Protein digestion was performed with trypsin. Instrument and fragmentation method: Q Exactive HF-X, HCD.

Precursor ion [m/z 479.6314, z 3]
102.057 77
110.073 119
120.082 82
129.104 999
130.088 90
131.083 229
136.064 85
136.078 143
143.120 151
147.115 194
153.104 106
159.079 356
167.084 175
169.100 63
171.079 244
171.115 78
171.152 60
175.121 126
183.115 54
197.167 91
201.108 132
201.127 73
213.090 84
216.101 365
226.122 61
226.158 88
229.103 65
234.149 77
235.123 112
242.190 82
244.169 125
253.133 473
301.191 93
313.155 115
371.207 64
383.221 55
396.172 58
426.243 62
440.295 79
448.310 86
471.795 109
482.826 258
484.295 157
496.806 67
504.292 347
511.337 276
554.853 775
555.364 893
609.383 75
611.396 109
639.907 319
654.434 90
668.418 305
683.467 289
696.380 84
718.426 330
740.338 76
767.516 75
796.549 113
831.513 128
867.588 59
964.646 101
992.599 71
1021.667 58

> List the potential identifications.
  TGGLSGPAIKPVAIR (99%)

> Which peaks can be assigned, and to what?
131.083 a2 | 143.120 GL-CO internal | 159.079 b2 | 169.100 PA internal | 171.115 GL internal | 175.121 y1 | 183.115 LS-H2O internal | 201.127 LS internal | 216.101 b3 | 226.122 GPA internal | 226.158 KP internal | 242.190 IK internal | 313.155 SGPA internal | 482.826 y9 2+ | 511.337 y10 2+ | 554.853 y11 2+ | 555.364 y5 | 611.396 y12 2+ | 639.907 y13 2+ | 668.418 y14 2+ | 683.467 y6 | 796.549 y7 | 867.588 y8 | 964.646 y9 | 1021.667 y10

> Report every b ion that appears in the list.
b2 and b3.

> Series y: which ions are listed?
y1, y5, y6, y7, y8, y9, y10, y11, y12, y13 and y14.

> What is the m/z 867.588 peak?
You are looking at y8 at m/z 867.588, which corresponds to the last 8 residues (AIKPVAIR), charge 1+.

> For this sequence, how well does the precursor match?
Compared with the calculated m/z (479.6243), the error amounts to +14.8 ppm.